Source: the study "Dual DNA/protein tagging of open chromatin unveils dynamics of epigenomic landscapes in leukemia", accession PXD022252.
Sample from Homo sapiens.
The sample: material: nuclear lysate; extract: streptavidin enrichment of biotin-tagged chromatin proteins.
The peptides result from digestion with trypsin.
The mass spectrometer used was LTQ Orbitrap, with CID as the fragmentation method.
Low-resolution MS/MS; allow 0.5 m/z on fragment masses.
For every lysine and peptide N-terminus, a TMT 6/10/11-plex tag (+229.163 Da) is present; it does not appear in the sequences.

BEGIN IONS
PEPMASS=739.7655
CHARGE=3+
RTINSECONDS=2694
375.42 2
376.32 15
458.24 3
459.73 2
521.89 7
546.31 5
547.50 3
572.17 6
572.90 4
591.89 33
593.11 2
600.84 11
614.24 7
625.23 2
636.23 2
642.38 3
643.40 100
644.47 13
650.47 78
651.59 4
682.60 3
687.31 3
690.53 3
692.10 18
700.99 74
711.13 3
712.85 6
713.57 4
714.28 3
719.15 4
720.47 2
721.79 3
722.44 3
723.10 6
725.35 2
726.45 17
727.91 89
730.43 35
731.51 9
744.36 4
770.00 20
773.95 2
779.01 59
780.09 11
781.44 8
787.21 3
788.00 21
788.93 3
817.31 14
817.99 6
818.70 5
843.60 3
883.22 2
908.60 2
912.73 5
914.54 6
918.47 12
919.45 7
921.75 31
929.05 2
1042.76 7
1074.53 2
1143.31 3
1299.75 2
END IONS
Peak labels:
- 643.40: y4
- 650.47: b12²⁺
- 700.99: b13²⁺
- 779.01: b15-H2O²⁺
- 730.43: y5
- 591.89: b11-H2O²⁺
- 921.75: b18²⁺
- 788.00: b15²⁺
- 692.10: b13-H2O²⁺
- 376.32: y1
- 817.31: y6
- 644.47: y4 M+1
- 918.47: y7
- 600.84: b11²⁺
- 731.51: y5 M+1
- 521.89: b9²⁺
- 1042.76: b9
- 614.24: b4
- 919.45: y7 M+1
- 914.54: b7
- 546.31: y3
- 744.36: b14²⁺
- 843.60: b6
- 1074.53: y9
- 1299.75: b12
Possible sequences:
  SAIITQAGATGVTSSPGIK (confidence 0.99)
Share of listed intensity explained: 69%
Backbone bonds with an ion: 12 of 18
Species: Homo sapiens
Termini: one end was not made by the enzyme